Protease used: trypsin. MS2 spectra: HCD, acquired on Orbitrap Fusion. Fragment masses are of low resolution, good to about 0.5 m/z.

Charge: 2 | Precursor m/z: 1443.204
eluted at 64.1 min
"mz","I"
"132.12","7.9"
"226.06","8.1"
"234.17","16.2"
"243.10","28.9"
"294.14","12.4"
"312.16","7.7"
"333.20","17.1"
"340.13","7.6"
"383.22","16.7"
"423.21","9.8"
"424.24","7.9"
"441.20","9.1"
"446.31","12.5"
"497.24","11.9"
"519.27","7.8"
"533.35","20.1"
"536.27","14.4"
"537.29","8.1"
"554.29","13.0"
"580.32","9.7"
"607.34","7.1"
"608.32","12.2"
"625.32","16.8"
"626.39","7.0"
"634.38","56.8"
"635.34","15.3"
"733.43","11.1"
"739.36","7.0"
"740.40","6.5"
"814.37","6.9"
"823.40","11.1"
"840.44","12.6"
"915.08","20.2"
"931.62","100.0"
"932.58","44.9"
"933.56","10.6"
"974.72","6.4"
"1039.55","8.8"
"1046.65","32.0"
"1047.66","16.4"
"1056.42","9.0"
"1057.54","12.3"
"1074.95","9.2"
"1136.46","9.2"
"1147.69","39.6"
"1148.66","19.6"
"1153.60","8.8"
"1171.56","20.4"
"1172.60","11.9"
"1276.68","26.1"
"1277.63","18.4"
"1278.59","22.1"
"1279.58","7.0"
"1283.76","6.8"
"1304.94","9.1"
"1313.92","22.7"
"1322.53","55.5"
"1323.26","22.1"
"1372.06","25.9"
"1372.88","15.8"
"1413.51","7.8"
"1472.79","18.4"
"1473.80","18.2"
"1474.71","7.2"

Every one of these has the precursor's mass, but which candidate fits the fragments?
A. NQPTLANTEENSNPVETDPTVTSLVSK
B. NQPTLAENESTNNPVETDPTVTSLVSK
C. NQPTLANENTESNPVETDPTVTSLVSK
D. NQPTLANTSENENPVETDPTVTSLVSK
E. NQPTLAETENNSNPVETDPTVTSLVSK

Answer: D, NQPTLANTSENENPVETDPTVTSLVSK. Matched b and y fragment ions: 20 for A, 18 for B, 19 for C, 22 for D and 18 for E.

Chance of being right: 99%
Peak annotations:
226.06	b2-NH3
234.17	y2
243.10	b2
312.16	a3
333.20	y3
340.13	b3
423.21	b4-H2O
441.20	b4
446.31	y4
533.35	y5
536.27	b5-H2O
554.29	b5
607.34	b6-H2O
608.32	b6-NH3
625.32	b6
626.39	b6 M+1
634.38	y6
635.34	y6 M+1
733.43	y7
739.36	b7
823.40	b8-NH3
840.44	b8
931.62	y9
932.58	y9 M+1
1039.55	b10-NH3
1046.65	y10
1047.66	y10 M+1
1056.42	b10
1147.69	y11
1148.66	y11 M+1
1153.60	b11-NH3
1276.68	y12
1277.63	y12 M+1
1322.53	y25 2+
1413.51	b13
1472.79	y14
1473.80	y14 M+1